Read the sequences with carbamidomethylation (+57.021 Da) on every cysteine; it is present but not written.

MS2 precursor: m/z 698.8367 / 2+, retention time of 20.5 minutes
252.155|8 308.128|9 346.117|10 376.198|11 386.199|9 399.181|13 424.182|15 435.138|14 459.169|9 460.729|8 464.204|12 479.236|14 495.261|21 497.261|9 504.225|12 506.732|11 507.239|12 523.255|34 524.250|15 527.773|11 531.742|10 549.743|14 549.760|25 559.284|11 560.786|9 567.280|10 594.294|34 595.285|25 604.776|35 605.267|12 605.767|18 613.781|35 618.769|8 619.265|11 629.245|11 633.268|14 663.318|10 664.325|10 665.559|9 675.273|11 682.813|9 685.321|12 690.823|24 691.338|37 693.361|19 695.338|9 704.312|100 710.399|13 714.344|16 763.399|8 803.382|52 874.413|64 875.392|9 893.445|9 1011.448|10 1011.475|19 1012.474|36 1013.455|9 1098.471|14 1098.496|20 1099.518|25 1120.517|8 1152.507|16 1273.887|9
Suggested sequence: AVQSHAVAEEEAR
Estimated confidence: 99%
PTMs: none
Formula: C57H93N19O22
Error: -11.0 ppm
Share of listed intensity explained: 46%
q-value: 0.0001
Observed mass: 1395.659 Da
Termini: one end was not made by the enzyme
Order not fixed by the main ion series: E10-R13
Assigned peaks:
* 704.31 = y6
* 874.41 = y8
* 803.38 = y7
* 613.78 = y11++
* 604.78 = y11-H2O++
* 523.26 = b5
* 594.29 = b6
* 549.76 = y10++
* 495.26 = a5
* 1098.50 = y10
* 693.36 = b7
* 1011.48 = y9
* 633.27 = y5
* 605.27 = y11-NH3++
* 663.32 = y12++
* 386.20 = b4
* 459.17 = internal-AEEE
* 893.45 = b9

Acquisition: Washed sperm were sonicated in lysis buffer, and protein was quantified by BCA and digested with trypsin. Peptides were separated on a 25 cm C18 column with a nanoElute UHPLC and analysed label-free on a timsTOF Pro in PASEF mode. The sample: organism: Macaca fascicularis; material: sperm. Protein digestion was performed with trypsin. Instrument for these spectra: timsTOF Pro.